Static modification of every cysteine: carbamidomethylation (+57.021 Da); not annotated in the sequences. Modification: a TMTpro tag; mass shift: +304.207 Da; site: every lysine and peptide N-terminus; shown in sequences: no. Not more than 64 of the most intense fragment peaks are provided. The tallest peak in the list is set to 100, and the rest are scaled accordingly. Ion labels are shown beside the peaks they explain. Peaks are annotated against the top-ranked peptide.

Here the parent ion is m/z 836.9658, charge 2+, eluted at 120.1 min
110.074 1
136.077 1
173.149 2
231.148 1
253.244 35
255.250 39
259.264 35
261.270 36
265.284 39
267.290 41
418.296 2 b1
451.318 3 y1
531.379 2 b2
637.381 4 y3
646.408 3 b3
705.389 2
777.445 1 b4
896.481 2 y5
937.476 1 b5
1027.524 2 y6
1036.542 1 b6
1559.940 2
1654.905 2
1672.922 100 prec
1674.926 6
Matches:
  LLDMCVGEK, 90%
Mods: only the fixed ones
Formula: C60[13C]14H127N13[15N]4O21S2
Error: -0.9 ppm
Bonds covered: 7 of 8
Protein match: peptidylprolyl isomerase (Fkbp11, A0A9J7FAH4)
Protein positions: 100-108
Species: Cricetulus griseus
Peptide ends: one end was not made by the enzyme

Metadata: Sample source (organism): Cricetulus griseus. Sample details: run type: fraction series; strain: CHO-K1 GS; material: cells; extract: tryptic peptides, high pH reversed-phase fraction; fraction: fraction 3. The sample was digested using trypsin. For these measurements the instrument was timsTOF Pro.